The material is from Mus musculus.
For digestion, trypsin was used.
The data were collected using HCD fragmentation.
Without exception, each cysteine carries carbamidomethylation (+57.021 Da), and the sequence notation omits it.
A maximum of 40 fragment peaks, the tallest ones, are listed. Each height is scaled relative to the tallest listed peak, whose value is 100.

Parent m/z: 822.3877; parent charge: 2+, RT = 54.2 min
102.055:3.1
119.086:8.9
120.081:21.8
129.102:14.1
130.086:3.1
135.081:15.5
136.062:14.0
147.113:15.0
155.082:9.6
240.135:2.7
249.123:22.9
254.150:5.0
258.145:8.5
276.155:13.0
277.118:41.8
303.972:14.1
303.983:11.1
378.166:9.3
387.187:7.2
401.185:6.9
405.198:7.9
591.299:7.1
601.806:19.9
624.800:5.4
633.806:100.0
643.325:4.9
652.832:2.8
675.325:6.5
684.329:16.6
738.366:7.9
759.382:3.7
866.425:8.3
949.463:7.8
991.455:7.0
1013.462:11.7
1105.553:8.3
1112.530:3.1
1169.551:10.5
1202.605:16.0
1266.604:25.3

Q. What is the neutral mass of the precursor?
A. It is 1642.761 Da, since (m/z − 1.00728) × 2 gives that value.

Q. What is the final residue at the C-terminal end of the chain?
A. Lysine (K).

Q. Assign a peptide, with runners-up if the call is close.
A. FETPGVM(ox)QFSVEEK
Certainty: 99%
Next best: nothing close

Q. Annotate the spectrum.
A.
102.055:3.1 imm E
119.086:8.9 ?
120.081:21.8 imm F
129.102:14.1 y1-H2O
130.086:3.1 y1-NH3
135.081:15.5 ?
136.062:14.0 ?
147.113:15.0 y1
155.082:9.6 internal-PG
240.135:2.7 ?
249.123:22.9 a2
254.150:5.0 internal-PGV
258.145:8.5 y2-H2O
276.155:13.0 y2
277.118:41.8 b2
303.972:14.1 ?
303.983:11.1 ?
378.166:9.3 b3
387.187:7.2 y3-H2O
401.185:6.9 internal-PGVM(ox)
405.198:7.9 y3
591.299:7.1 y5
601.806:19.9 y11-CH4SO++
624.800:5.4 y11-H2O++
633.806:100.0 y11++
643.325:4.9 ?
652.832:2.8 ?
675.325:6.5 y12-H2O++
684.329:16.6 y12++
738.366:7.9 y6
759.382:3.7 ?
866.425:8.3 y7
949.463:7.8 y8-CH4SO
991.455:7.0 ?
1013.462:11.7 y8
1105.553:8.3 y10-CH4SO
1112.530:3.1 y9
1169.551:10.5 y10
1202.605:16.0 y11-CH4SO
1266.604:25.3 y11

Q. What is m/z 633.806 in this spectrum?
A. For m/z 633.806, the assignment is y11++: the last 11 residues (PGVMQFSVEEK), charge 2+.

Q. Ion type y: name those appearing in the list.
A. y1, y2, y3, y5, y6, y7, y8, y9, y10, y11 and y12.